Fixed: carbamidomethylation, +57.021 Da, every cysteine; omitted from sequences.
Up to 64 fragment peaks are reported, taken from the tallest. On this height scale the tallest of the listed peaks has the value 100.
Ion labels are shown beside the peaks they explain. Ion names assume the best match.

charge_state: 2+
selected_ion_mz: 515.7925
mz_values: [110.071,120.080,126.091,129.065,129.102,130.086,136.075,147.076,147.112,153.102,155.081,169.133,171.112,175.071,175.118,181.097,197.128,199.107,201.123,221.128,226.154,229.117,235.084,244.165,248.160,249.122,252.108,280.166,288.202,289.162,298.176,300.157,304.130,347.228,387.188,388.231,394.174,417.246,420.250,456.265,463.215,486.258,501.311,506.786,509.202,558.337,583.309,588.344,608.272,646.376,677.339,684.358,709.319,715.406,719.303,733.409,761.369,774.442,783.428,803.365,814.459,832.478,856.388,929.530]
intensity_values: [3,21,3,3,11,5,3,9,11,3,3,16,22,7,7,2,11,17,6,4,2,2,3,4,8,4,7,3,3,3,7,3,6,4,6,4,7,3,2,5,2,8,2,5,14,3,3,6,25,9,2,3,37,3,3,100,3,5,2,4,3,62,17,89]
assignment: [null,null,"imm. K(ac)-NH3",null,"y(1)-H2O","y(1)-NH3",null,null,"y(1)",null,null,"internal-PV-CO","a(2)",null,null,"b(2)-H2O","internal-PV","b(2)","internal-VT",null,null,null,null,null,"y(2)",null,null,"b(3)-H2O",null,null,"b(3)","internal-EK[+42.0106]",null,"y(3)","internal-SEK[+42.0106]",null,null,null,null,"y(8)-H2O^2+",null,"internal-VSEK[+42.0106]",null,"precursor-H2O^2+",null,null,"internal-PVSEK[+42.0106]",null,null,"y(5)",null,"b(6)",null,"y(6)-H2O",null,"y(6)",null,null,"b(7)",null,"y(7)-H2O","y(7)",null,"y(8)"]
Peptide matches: {"TPVSEK[+42.0106]VTK": "90%"}
Elemental formula: C45H79N11O16
Calculated monoisotopic mass: 1029.5706 Da
Cleavages seen: 7 of 8
Source protein: Albumin (ALB, P02769)
Taxon: Bos taurus
Measured neutral mass: 1029.570 Da
Stretches of unproven order: E5-K6

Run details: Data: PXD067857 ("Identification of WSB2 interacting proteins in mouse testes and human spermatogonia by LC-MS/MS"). The study's record names Homo sapiens and Mus musculus. The sample: material: spermatogonia cell line lysate; treatment: anti-WSB2 pull-down. The protease here was trypsin. Measured on Orbitrap Fusion Lumos. The peak lists were processed by MaxQuant, which moves fragments of known charge to their 1+ m/z.